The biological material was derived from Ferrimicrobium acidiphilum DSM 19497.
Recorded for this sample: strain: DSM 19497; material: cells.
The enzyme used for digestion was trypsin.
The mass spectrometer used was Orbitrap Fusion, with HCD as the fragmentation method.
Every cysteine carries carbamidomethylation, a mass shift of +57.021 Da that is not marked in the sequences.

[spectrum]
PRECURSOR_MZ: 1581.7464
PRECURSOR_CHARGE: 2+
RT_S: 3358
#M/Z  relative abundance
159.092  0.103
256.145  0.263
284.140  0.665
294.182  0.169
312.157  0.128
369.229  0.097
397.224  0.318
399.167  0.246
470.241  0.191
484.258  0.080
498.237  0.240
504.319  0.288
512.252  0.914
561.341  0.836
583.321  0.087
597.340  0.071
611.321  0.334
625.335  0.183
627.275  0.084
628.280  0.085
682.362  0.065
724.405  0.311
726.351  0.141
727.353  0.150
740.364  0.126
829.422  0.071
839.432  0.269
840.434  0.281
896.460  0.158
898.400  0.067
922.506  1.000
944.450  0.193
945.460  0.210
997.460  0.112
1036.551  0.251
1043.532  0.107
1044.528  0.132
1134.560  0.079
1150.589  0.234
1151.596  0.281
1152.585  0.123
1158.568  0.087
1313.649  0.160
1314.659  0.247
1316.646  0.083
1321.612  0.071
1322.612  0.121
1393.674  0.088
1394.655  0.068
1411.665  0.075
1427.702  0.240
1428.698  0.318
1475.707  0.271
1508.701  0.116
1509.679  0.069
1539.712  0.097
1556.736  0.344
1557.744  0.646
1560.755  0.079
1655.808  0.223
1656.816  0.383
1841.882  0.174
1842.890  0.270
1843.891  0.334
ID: VN(deam)PWIDLGFDYWVENYNNPTYGPLFK - 95%
Modifications: deamidation on N2; Elemental formula: C153H204N32O42; Precursor mass error: -0.9 ppm; Matched intensity: 81%; From protein: Periplasmic oligopeptide-binding protein (oppA, A0A0D8FXN5); Taxon: Ferrimicrobium acidiphilum; Residues the ladder does not order: V1-P3, D10-Y11, P19-T20, P23-L24, F25-K26
Identified fragments: 922.506 (y8), 512.252 (internal-N(deam)PWI), 561.341 (y5), 284.140 (internal-PW), 1557.744 (y13 13C), 1656.816 (y14 13C), 1556.736 (y13), 1843.891 (y15 13C2), 611.321 (b5), 1428.698 (y12 13C), 397.224 (internal-PWI), 724.405 (y6), 504.319 (y4), 840.434 (b7 13C), 1151.596 (y10 13C), 1842.890 (y15 13C), 839.432 (b7), 256.145 (internal-PW-CO), 1036.551 (y9), 1314.659 (y11 13C), 399.167 (internal-N(deam)PW), 1427.702 (y12), 498.237 (b4), 1150.589 (y10), 1655.808 (y14), 470.241 (a4), 625.335 (internal-PWIDL), 1841.882 (y15), 294.182 (y2), 1313.649 (y11), 896.460 (b8), 726.351 (b6), 1044.528 (b9 13C), 312.157 (b3), 1043.532 (b9), 159.092 (W immonium), 1539.712 (y13-NH3), 1321.612 (b11), 682.362 (internal-PWIDLG)